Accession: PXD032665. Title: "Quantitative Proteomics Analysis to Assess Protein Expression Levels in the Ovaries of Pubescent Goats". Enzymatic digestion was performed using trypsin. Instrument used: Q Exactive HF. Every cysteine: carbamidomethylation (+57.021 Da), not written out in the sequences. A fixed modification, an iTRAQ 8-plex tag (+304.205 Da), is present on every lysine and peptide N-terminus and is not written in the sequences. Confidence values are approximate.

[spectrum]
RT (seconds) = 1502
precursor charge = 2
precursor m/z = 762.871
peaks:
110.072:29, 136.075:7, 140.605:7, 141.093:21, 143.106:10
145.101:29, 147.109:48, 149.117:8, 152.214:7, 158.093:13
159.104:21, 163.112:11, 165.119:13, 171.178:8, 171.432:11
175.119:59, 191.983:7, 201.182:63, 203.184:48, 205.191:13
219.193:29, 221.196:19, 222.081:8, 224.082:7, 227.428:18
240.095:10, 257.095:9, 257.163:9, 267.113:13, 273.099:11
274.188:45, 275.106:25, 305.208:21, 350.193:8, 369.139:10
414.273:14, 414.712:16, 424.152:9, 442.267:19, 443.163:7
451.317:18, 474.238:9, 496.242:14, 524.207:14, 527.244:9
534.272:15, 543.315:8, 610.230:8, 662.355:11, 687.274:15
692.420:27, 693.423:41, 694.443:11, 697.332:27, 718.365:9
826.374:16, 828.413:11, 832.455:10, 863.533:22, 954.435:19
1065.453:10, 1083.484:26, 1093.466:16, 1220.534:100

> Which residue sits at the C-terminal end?
Arginine (R)

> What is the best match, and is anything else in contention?
HEQEYMEVR [confident]

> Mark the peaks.
110.072 -> Imm-H; 136.075 -> Imm-Y; 158.093 -> y1-NH3; 175.119 -> y1; 257.163 -> y2-NH3; 274.188 -> y2; 414.273 -> a1; 414.712 -> b4^2+; 424.152 -> internal EYM; 442.267 -> b1; 496.242 -> b5^2+; 534.272 -> y4; 543.315 -> a2; 697.332 -> y5; 826.374 -> y6; 828.413 -> b4; 954.435 -> y7; 1065.453 -> y8-H2O; 1083.484 -> y8

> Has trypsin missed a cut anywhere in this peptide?
No.

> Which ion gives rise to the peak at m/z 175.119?
The signal at m/z 175.119 corresponds to y1, namely the last residue (R), charge 1+.

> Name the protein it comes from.
Transmembrane p24 trafficking protein 2 (TMED2, A0A8C2QZJ7), residues 153 to 161.